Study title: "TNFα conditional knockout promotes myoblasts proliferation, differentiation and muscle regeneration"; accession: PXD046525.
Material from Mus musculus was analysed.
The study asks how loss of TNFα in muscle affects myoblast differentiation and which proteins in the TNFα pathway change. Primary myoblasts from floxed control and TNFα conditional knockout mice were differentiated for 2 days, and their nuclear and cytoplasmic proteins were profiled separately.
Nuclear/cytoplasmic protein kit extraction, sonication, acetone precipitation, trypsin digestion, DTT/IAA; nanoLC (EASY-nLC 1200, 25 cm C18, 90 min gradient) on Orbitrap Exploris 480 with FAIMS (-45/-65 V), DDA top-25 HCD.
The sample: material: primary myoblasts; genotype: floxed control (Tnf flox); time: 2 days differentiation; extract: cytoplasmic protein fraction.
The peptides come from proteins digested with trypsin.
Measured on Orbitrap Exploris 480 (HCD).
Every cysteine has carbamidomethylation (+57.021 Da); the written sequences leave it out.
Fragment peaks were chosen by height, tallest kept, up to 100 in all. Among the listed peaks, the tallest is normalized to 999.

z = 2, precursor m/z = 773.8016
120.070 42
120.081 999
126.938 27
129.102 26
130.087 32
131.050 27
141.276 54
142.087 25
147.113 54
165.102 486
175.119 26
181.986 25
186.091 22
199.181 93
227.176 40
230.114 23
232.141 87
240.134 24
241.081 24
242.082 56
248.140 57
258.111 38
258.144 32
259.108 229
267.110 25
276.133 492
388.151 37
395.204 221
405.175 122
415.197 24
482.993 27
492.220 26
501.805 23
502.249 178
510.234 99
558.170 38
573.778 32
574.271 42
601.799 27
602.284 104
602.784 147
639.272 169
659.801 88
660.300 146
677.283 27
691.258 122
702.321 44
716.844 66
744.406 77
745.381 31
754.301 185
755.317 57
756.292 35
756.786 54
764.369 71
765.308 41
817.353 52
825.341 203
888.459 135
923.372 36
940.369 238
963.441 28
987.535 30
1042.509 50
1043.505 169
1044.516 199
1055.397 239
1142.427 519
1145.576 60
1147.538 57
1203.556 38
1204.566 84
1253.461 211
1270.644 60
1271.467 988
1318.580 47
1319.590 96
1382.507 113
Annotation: imm F at 120.081, y(1) at 175.119, y(2) at 232.141, a(2) at 248.140, b(2)-NH3 at 259.108, b(2) at 276.133, b(3)-NH3 at 388.151, y(3) at 395.204, b(3) at 405.175, y(4)-H2O at 492.220, y(4) at 510.234, y(5) at 639.272, y(12)-H2O(2+) at 691.258, y(6) at 754.301, y(7) at 825.341, y(8) at 940.369, y(9) at 1055.397, y(10) at 1142.427, y(11)-H2O at 1253.461, y(11) at 1271.467, y(12)-NH3 at 1382.507
ID: FQESDDADEDYGR (99%)
Precursor error: +2.0 ppm; Intensity explained: 59%; Cleavages seen: 11 of 12; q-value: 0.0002; Taxon: Mus musculus; Termini: one end was not made by the enzyme; Order not shown by the fragments: F1-Q2